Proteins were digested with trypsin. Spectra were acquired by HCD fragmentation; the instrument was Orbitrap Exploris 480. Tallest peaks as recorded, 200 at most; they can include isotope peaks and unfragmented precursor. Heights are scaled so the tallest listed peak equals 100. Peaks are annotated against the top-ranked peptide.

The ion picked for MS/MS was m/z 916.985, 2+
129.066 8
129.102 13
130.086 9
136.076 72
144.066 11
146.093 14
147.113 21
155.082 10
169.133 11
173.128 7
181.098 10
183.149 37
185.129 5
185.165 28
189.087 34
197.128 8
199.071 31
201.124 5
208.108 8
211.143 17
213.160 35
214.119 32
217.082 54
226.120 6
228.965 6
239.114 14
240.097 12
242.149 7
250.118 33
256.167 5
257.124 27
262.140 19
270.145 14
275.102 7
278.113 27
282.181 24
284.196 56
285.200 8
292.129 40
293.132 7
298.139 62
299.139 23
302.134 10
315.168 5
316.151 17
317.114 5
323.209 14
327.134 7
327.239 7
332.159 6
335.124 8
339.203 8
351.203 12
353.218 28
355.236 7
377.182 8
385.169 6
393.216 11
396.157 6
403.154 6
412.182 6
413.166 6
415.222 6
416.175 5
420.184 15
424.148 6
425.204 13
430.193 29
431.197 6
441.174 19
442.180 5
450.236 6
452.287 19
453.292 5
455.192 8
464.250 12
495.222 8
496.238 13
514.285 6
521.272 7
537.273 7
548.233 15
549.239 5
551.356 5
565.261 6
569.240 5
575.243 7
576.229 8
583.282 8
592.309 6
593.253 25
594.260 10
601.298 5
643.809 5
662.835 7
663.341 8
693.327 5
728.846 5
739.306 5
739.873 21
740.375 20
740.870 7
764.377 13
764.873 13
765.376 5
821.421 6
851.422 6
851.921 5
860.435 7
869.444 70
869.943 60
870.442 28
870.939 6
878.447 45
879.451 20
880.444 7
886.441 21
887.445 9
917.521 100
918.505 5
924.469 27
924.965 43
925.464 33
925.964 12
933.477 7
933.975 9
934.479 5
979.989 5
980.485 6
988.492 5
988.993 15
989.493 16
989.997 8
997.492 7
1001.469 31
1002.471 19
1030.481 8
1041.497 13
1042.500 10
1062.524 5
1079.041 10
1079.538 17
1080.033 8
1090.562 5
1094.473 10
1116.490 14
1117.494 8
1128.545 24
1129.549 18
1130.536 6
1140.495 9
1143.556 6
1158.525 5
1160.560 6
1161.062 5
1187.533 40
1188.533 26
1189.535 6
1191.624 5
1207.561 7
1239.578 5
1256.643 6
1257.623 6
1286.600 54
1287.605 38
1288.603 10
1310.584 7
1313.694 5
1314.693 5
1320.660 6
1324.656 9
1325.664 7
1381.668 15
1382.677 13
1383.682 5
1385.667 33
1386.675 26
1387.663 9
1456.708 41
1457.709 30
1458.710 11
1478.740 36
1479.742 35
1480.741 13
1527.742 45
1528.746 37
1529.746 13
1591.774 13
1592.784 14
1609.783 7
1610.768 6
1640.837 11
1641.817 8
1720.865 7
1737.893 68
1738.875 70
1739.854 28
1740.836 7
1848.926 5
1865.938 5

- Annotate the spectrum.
  Imm-Y 136.076, b3 284.196, y8 878.447, y14 1478.740, b2 213.160, y14 iso1 1479.742, IAAP internal 353.218, a2 185.165, y10 1128.545, y1 147.113, y14^2+ 739.873, y8 iso1 879.451, y14^2+ iso1 740.375, b5 452.287, y10 iso1 1129.549, y14 iso2 1480.741, y1-H2O 129.102, PGPV internal 351.203, y1-NH3 130.086, y12 1324.656, b3 iso1 285.200, y12^2+ iso1 663.341, b4 355.236, y12^2+ 662.835, a4 327.239, y5 537.273, y12 iso1 1325.664, y14^2+ iso2 740.870, y8-H2O 860.435, APG internal 226.120, PGPVSY internal 601.298, IAA internal 256.167, b5 iso1 453.292

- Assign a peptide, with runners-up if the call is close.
  1) VIAAPGPVSYPMIASTMK [0.99]